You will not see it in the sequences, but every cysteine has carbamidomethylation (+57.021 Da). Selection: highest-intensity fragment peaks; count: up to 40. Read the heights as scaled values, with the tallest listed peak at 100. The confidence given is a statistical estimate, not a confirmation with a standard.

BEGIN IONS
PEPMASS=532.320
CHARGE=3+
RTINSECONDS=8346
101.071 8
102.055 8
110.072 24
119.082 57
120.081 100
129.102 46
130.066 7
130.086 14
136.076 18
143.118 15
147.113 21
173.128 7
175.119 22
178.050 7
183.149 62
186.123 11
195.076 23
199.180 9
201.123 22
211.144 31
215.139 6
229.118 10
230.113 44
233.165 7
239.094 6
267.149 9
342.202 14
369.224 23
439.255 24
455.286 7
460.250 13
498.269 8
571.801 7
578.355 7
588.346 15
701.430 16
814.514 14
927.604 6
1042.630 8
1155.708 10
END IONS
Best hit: TQPILDILLKNQAK, 90%
Mods: none
Molecular formula: C72H127N19O21
Calculated mass: 1593.9454 Da
Bonds covered: 9 of 13
Protein: Calcium-binding protein 39 (CAB39, Q9Y376)
Protein's organism: Homo sapiens
Observed mass: 1593.938 Da
What each peak is: {"147.113": "y(1)", "460.250": "y(4)", "588.346": "y(5)", "701.430": "y(6)", "814.514": "y(7)", "927.604": "y(8)", "1042.630": "y(9)", "1155.708": "y(10)", "578.355": "y(10)^2", "230.113": "b(2)", "129.102": "y(1)-18", "130.086": "y(1)-17", "201.123": "y(2)-17", "342.202": "int ILD", "439.255": "int PILD", "455.286": "int ILDI", "101.071": "Imm-Q"}

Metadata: Species: Homo sapiens. Sample conditions: material: peripheral blood mononuclear cells; treatment: untreated control; extract: cytoplasmic proteins; method: LC-MS/MS, Q Exactive. Enzyme used for proteolysis: trypsin. Tandem mass spectra were obtained by HCD.